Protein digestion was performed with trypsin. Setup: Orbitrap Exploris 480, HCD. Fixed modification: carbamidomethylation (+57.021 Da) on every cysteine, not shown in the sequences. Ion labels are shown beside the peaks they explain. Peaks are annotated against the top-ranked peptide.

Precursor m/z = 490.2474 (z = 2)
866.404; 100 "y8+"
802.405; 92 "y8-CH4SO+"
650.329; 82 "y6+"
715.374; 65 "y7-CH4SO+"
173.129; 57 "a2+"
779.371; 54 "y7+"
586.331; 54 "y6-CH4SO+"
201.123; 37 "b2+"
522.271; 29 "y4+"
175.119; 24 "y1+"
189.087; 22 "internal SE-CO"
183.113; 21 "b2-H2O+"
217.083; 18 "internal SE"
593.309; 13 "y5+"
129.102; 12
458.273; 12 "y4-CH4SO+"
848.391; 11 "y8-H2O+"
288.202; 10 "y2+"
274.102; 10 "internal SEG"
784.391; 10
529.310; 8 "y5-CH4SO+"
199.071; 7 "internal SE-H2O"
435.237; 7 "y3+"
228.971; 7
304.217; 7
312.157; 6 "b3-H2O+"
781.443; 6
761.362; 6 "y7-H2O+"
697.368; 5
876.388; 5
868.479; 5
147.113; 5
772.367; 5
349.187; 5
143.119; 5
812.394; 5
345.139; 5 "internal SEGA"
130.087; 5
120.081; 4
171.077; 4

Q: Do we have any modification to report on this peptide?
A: Yes. To report: oxidation on M7.

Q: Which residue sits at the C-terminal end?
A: R, arginine.

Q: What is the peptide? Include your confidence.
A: ISEGASM[Oxidation]IR
Estimated confidence: very strong

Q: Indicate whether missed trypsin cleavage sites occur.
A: Missed sites: 0.

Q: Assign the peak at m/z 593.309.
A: m/z 593.309 is y5+: the last 5 residues (ASMIR), charge 1+.

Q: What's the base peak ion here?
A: The peak at m/z 866.404 comes from y8+, that is, the last 8 residues (SEGASMIR), charge 1+.